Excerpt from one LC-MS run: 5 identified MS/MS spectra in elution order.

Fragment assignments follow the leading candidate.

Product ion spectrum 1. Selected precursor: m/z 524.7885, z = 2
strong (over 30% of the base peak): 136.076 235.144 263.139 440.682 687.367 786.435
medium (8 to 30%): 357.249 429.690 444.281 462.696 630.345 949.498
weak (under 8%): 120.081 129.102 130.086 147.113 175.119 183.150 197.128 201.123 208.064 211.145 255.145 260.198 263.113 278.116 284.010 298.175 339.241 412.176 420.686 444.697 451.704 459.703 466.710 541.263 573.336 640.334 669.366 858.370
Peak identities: 129.102 = y1-H2O; 130.086 = y1-NH3; 136.076 = immonium Y; 147.113 = y1; 183.150 = int(PL-CO); 211.145 = int(PL); 235.144 = a2; 260.198 = y2; 263.139 = b2; 298.175 = int(SPL); 339.241 = y3-H2O; 357.249 = y3; 444.281 = y4; 630.345 = y6; 687.367 = y7; 786.435 = y8; 949.498 = y9
Call: VYVGGESPLK
How sure: very strong, 99%
Alternatives: none

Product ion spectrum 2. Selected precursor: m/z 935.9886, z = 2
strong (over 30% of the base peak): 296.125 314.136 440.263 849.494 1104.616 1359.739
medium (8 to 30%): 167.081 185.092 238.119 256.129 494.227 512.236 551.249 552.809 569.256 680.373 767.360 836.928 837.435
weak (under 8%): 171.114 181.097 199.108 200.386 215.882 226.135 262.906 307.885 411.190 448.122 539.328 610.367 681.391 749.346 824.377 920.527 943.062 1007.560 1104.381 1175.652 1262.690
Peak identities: 167.081 = int(PS-H2O); 171.114 = a2; 181.097 = b2-H2O; 185.092 = int(PS); 199.108 = b2; 238.119 = int(PSA-H2O); 256.129 = int(PSA); 296.125 = int(PSE-H2O); 314.136 = int(PSE); 411.190 = int(PSEP); 440.263 = y4; 494.227 = b5-H2O; 512.236 = b5; 539.328 = y5; 552.809 = y12++; 569.256 = int(PSEPSA); 610.367 = y6; 680.373 = y15++; 681.391 = y7; 749.346 = b8-H2O; 767.360 = b8; 836.928 = y18++; 837.435 = y18++ isotope; 849.494 = y9; 920.527 = y10; 1007.560 = y11; 1104.616 = y12; 1175.652 = y13; 1262.690 = y14; 1359.739 = y15
Call: PTPSEPSAPSAPAAAVPAPR
How sure: very strong, 99%
Alternatives: none

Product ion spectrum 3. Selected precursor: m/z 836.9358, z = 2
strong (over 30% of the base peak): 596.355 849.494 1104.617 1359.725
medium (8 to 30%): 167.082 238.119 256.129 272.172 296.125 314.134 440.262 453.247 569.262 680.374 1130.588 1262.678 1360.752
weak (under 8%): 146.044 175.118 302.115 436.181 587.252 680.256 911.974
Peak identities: 167.082 = b2-H2O; 175.118 = y1; 238.119 = int(PSA-H2O); 256.129 = int(PSA); 272.172 = y2; 296.125 = b3-H2O; 314.134 = b3; 440.262 = y4; 569.262 = b6; 680.374 = y15++; 849.494 = y9; 1104.617 = y12; 1262.678 = y14; 1359.725 = y15
Call: PSEPSAPSAPAAAVPAPR
How sure: strong, 90%
Alternatives: none

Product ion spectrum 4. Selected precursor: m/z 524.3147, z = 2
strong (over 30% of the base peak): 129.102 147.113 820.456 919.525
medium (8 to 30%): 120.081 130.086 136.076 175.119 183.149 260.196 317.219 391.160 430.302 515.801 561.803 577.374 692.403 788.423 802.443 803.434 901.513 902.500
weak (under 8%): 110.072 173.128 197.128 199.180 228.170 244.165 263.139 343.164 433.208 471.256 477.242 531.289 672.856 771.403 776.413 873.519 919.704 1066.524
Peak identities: 120.081 = immonium F; 129.102 = y1-H2O; 130.086 = y1-NH3; 147.113 = y1; 228.170 = b2; 260.196 = y2; 317.219 = y3; 343.164 = int(VQD); 391.160 = int(QDF); 430.302 = y4; 433.208 = int(DFLG); 471.256 = b4; 515.801 = p-NH3++; 577.374 = y5; 692.403 = y6; 771.403 = b7-NH3; 788.423 = b7; 802.443 = y7-H2O; 803.434 = y7-NH3; 820.456 = y7; 873.519 = a8; 901.513 = b8; 902.500 = y8-NH3; 919.525 = y8
Call: KVQDFLGLK
How sure: very strong, 99%
Alternatives: none

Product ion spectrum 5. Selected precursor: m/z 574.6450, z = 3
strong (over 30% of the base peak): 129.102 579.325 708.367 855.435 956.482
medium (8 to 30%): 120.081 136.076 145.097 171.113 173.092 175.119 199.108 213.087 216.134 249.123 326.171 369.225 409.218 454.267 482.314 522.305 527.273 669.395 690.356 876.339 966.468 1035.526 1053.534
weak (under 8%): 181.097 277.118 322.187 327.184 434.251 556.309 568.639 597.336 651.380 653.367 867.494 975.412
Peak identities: 120.081 = immonium F; 171.113 = int(GL); 175.119 = y1; 199.108 = b2-NH3; 213.087 = int(PD); 216.134 = b2; 249.123 = int(TF); 277.118 = int(FE); 322.187 = y2; 326.171 = int(PDI); 409.218 = y3; 434.251 = b8++; 454.267 = int(KPDI); 522.305 = y4; 527.273 = y9++; 556.309 = b5; 568.639 = p-H2O+++; 579.325 = y5; 651.380 = b6-H2O; 669.395 = b6; 690.356 = y6-H2O; 708.367 = y6; 855.435 = y7; 867.494 = b8; 956.482 = y8; 1035.526 = y9-H2O; 1053.534 = y9
Call: SKKPDIPTFEGLSFR
How sure: very strong, 99%
Alternatives: none

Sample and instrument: The sample originates from Homo sapiens. Fragmentation | HCD.